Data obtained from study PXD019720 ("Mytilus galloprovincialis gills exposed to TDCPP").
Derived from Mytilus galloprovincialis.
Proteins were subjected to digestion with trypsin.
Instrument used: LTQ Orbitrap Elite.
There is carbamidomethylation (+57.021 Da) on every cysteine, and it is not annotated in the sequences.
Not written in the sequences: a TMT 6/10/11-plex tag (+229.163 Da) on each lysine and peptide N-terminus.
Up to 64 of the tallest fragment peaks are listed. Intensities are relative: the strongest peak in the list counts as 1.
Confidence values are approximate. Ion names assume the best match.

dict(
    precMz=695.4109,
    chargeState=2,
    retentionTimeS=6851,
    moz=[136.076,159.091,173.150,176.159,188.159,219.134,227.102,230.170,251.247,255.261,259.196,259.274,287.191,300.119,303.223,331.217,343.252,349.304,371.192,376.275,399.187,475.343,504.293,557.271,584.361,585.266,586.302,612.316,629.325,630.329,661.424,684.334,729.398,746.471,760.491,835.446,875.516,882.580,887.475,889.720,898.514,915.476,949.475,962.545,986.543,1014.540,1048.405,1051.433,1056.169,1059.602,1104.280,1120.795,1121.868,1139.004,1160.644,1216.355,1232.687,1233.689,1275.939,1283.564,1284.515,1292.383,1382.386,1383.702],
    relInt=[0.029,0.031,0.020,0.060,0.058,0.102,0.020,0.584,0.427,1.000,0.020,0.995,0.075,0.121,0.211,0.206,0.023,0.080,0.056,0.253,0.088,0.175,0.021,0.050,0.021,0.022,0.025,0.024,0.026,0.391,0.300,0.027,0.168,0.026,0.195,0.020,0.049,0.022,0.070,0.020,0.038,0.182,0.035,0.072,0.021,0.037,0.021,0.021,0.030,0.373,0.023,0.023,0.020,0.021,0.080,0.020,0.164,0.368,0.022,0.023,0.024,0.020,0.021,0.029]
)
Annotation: 376.28 is y1 +K | 475.34 is y2 +V | 661.42 is y3 +W | 760.49 is y4 +V | 875.52 is y5 +D | 962.55 is y6 +S | 1059.60 is y7 +P | 331.22 is b1 +T | 630.33 is b4 +PSD | 729.40 is b5 +V | 915.48 is b6 +W | 1014.54 is b7 +V | 612.32 is b4-H2O | 303.22 is a1 | 887.48 is a6 | 986.54 is a7 | 300.12 is internal-PSD | 399.19 is internal-PSDV | 585.27 is internal-PSDVW | 684.33 is internal-PSDVWV | 159.09 is imm(W) | 230.17 is cleaved tag
Ranked matches:
- TPSDVWVK (0.99)
Molecular formula: C59[13C]8H106N12[15N]2O17 | Monoisotopic mass: 1388.8069 Da | Intensity explained: 46% | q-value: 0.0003